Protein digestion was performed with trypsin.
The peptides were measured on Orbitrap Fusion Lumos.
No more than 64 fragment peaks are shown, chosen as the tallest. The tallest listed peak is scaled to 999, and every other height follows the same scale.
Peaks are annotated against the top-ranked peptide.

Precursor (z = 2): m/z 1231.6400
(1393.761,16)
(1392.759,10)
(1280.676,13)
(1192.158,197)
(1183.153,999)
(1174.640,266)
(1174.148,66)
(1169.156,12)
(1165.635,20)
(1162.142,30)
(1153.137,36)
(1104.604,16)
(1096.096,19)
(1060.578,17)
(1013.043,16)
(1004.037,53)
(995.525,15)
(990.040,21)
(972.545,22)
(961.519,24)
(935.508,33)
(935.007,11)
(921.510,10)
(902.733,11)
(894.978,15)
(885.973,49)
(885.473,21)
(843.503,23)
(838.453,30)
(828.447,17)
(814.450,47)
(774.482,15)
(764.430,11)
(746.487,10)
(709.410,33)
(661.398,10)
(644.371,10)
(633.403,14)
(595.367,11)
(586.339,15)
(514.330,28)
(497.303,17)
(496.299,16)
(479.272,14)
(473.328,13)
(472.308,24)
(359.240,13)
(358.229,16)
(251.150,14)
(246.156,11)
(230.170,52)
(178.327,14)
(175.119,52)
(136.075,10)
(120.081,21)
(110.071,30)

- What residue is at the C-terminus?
  The residue is arginine (R).

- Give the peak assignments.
  - 175.119: y1 +R
- 246.156: y2 +A
- 359.240: y3 +L
- 496.299: y4 +H
- 595.367: y5 +V
- 709.410: y6 +N
- 838.453: y7 +E
- 1392.759: y12
- 358.229: b1 +(tmt)-Q
- 514.330: b2 +R
- 661.398: b3 +F
- 774.482: b4 +L
- 479.272: y4-NH3
- 1004.037: y17-H3PO4^2
- 497.303: b2-NH3
- 644.371: b3-NH3
- 843.503: b5-H3PO4
- 972.545: b6-H3PO4
- 828.447: b12-H3PO4^2
- 885.473: b13-H3PO4^2
- 935.007: b14-H3PO4^2
- 633.403: a3
- 746.487: a4
- 110.071: immonium H
- 120.081: immonium F
- 230.170: cleaved tag
- 1393.761: y12+i

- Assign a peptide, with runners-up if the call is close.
  (tmt)-QRFLS(ph)ELAQLEENVHLAR
Confidence: 0.99
Close rivals: none